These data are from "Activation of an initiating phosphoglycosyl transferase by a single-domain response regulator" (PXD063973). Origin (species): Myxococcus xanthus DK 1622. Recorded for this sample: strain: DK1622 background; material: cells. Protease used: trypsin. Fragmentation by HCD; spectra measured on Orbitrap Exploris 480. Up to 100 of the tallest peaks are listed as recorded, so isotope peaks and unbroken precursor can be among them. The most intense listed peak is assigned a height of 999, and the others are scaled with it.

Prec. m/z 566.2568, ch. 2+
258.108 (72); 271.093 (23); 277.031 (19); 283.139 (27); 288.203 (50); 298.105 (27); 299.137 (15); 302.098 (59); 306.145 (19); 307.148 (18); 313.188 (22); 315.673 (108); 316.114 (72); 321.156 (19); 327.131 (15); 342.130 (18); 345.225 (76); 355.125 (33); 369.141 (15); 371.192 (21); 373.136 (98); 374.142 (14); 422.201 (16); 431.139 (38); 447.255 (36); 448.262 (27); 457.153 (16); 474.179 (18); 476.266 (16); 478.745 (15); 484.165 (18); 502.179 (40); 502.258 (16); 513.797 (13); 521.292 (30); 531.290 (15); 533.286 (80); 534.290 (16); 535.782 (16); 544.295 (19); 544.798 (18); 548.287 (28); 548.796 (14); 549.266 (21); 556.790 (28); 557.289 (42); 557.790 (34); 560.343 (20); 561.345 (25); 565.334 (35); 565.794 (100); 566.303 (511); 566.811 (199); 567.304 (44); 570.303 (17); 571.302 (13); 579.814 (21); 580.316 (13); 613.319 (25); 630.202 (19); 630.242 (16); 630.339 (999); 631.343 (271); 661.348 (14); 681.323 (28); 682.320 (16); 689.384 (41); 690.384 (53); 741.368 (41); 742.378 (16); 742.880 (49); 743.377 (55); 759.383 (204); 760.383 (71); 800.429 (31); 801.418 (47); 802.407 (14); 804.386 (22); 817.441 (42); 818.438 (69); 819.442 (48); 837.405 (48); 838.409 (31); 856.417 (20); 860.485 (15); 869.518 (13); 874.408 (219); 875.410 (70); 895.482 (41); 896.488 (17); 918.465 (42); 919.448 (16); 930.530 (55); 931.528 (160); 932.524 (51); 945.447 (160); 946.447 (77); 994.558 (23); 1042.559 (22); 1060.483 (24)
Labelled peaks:
288.203,y2
345.225,y3
476.266,y4
533.286,y5
630.339,y6
315.673,y6^2
759.383,y7
874.408,y8
945.447,y9
1060.483,y10
258.108,b3
373.136,b4
502.179,b5
613.319,y6-NH3
741.368,y7-H2O
371.192,y7-H2O^2
355.125,b4-H2O
484.165,b5-H2O
298.105,internal ADE-H2O
302.098,internal DAD
316.114,internal ADE
342.130,internal DEP
431.139,internal DADE
374.142,b4 13C
534.290,y5 13C
631.343,y6 13C
742.378,y7-H2O 13C
760.383,y7 13C
875.410,y8 13C
946.447,y9 13C
Proposed sequence: ADADEPGMGIR
Reliability: almost certain
Other candidates: none found
Chemical formula: C45H74N14O18S
Calculated mass: 1130.5026 Da
Explained intensity: 53%
Cleavages seen: 9 of 10
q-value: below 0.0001
Stretches of unproven order: I10-R11